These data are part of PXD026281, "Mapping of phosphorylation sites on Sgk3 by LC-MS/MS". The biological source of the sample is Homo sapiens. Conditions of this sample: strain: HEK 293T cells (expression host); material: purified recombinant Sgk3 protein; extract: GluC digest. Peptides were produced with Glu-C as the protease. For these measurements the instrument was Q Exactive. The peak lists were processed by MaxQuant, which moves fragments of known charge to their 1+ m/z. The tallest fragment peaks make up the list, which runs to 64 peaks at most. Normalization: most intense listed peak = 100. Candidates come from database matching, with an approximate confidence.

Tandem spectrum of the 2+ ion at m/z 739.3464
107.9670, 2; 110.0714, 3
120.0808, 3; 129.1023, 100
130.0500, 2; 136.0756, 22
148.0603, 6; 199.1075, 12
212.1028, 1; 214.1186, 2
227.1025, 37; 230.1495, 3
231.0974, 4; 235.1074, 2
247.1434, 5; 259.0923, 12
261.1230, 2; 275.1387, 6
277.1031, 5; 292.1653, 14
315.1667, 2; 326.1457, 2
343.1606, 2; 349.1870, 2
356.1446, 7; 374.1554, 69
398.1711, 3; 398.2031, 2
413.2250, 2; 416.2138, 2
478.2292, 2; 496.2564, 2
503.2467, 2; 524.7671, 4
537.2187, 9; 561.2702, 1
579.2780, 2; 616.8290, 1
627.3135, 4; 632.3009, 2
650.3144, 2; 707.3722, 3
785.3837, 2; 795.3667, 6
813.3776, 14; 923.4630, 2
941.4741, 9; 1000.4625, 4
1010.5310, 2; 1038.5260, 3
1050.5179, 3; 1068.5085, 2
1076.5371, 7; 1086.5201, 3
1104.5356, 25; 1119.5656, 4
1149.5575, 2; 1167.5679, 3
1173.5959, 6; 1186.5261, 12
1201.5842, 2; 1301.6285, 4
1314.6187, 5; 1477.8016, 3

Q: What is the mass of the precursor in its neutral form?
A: Evaluating 2 × (m/z − 1.00728) gives 1476.678 Da.

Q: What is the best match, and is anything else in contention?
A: {"YKGETKSFYPEE": 0.99}

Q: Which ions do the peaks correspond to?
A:
120.0808  Imm-F
130.0500  y1-H2O
136.0756  Imm-Y
148.0603  y1
199.1075  internal PE-CO
227.1025  internal PE
230.1495  internal TK
231.0974  internal ET
235.1074  internal SF
259.0923  y2-H2O
261.1230  internal YP
275.1387  b2-NH3
277.1031  y2
292.1653  b2
315.1667  internal KGE
349.1870  b3
356.1446  y3-H2O
374.1554  y3
398.1711  internal SFY
416.2138  internal KGET
478.2292  b4
537.2187  y4
561.2702  b5-H2O
579.2780  b5
707.3722  b6
923.4630  b8-H2O
941.4741  b8
1000.4625  y8
1076.5371  a9
1086.5201  b9-H2O
1104.5356  b9
1173.5959  a10
1186.5261  y10
1201.5842  b10
1314.6187  y11